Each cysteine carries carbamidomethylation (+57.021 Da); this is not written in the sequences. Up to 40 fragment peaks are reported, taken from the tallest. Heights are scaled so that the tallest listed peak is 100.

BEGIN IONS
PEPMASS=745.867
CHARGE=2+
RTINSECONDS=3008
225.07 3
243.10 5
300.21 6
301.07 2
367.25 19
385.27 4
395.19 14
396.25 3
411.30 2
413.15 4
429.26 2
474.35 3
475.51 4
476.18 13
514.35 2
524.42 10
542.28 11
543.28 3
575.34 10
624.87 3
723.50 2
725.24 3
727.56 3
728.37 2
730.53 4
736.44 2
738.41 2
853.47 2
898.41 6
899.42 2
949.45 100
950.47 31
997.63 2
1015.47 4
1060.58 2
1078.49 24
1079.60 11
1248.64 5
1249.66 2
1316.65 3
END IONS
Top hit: ELGLEPNYVWDR
Conf.: secure
PTMs: none
Elemental formula: C68H99N17O21
Theoretical neutral mass: 1489.7201 Da
Matched intensity: 85%
Protein's organism: Trypanosoma brucei
Measured neutral mass: 1489.719 Da
Order not fixed by the main ion series: E1-L2, P6-N7, W10-D11
Labelled peaks: [(225.07, "b2-18"), (243.10, "b2"), (300.21, "b3"), (385.27, "a4"), (395.19, "b4-18"), (413.15, "b4"), (475.51, "y7^2+"), (476.18, "y3"), (514.35, "a5"), (524.42, "b5-18"), (542.28, "b5"), (543.28, "b5 isotope"), (575.34, "y4"), (624.87, "y10^2+"), (736.44, "b7-17"), (738.41, "y5"), (898.41, "b8-18"), (949.45, "y7"), (950.47, "y7 isotope"), (1015.47, "b9"), (1060.58, "y8-18"), (1078.49, "y8"), (1079.60, "y8 isotope"), (1248.64, "y10"), (1249.66, "y10 isotope"), (1316.65, "b11")]

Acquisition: The biological material was derived from Trypanosoma brucei brucei TREU927. Sample conditions: strain: TREU927; material: affinity-purified mitoribosomal small subunit assembly intermediate. Peptides were produced with trypsin as the protease. The mass spectrometer used for acquisition was LTQ Orbitrap Elite. Expect fragment mass errors of up to 0.5 m/z.